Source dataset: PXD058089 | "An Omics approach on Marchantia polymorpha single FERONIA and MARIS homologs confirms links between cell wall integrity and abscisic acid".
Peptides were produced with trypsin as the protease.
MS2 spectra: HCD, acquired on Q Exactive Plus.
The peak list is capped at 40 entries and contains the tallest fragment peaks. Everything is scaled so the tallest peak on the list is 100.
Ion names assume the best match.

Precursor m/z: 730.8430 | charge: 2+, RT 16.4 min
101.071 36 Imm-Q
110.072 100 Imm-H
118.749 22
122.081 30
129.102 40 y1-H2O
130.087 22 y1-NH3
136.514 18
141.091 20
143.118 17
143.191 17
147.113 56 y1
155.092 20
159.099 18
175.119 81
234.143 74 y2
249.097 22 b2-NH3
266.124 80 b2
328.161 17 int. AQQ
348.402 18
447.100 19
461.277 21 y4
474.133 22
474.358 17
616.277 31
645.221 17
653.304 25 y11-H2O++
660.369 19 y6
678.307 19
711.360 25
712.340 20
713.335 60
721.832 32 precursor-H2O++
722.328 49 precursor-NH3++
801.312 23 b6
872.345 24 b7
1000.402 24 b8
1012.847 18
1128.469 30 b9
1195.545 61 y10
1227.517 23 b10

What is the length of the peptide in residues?
12 residues.

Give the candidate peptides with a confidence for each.
#1 HQDQYEAQQVSK, 99%

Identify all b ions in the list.
b2, b6, b7, b8, b9 and b10.

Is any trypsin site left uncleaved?
None.

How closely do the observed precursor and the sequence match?
Theoretical m/z = 730.8419, thus error = +1.6 ppm.